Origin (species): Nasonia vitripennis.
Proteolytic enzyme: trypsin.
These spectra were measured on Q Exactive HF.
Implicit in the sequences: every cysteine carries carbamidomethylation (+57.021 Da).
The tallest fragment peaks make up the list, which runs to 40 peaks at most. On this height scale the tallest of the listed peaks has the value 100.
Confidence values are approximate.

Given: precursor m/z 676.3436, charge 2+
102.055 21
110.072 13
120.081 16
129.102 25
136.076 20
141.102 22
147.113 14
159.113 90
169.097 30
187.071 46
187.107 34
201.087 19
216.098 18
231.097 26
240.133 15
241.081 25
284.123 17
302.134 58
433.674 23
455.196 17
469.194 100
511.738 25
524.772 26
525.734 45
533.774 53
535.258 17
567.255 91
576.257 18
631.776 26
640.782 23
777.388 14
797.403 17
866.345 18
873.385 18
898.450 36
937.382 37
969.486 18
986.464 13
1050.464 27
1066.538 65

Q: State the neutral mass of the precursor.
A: In daltons, 1350.673, from (m/z − 1.00728) × 2.

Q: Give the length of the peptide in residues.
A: 13 residues in total.

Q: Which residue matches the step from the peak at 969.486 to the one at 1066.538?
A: A residue mass of 97.053, that of proline (P), matches the observed gap of 97.052.

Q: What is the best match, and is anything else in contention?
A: EGVPATFTVDSTK, probability 99%

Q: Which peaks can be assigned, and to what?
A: 1066.538 (y10), 302.134 (internal VDS), 533.774 (y10^2+), 187.071 (b2), 898.450 (y8), 524.772 (y10-18^2+), 129.102 (y1-18), 102.055 (a1), 969.486 (y9), 284.123 (internal VDS-18), 797.403 (y7), 120.081 (imm(F)), 147.113 (y1)